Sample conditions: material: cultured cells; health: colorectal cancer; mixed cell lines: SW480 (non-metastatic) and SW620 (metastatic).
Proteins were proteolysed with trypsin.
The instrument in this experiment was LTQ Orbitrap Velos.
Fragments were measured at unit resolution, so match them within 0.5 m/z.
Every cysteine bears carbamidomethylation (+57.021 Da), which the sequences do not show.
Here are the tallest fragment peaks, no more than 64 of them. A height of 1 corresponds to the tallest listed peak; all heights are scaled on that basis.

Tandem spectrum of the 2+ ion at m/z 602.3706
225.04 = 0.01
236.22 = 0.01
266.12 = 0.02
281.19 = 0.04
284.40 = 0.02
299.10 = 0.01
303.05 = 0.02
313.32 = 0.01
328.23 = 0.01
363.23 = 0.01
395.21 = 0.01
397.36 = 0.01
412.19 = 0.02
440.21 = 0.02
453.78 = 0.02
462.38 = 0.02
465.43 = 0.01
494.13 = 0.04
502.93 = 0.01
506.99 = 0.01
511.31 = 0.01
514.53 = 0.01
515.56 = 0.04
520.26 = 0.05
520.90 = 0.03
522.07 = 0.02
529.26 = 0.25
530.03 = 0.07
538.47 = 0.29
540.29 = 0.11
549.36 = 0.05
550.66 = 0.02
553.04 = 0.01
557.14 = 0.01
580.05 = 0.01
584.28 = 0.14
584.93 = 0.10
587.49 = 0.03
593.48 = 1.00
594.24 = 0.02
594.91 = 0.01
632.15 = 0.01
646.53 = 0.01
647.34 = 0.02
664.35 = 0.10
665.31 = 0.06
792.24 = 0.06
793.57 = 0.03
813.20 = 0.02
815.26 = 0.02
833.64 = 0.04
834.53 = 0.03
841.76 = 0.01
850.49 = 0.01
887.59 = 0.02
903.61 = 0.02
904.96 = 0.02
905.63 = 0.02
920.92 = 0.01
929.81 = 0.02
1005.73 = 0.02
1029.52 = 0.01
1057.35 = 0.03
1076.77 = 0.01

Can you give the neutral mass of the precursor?
1202.727 Da, calculated as (m/z − 1.00728) × 2.

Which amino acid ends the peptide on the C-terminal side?
K = lysine.

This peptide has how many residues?
Length: 11 residues.

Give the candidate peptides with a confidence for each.
KAVLKGVHSHK
Estimated confidence: high

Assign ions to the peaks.
284.40 -> y(2), 664.35 -> y(6), 792.24 -> y(7), 905.63 -> y(8), 538.47 -> y(10)^2+, 412.19 -> b(4), 540.29 -> b(5), 833.64 -> b(8), 647.34 -> y(6)-NH3, 281.19 -> b(3)-H2O, 903.61 -> b(9)-NH3, 529.26 -> b(10)^2+ or y(10)-H2O^2+, 593.48 -> precursor-H2O^2+, 834.53 -> b(8) isotope

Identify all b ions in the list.
b4, b5 and b8.

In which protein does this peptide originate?
Large ribosomal subunit protein uL23 (RPL23A, P62750), residues 26 to 36.

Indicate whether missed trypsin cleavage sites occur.
The count is 2, after K1 and K5.

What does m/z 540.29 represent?
The signal at m/z 540.29 corresponds to b(5), namely the first 5 residues (KAVLK), charge 1+.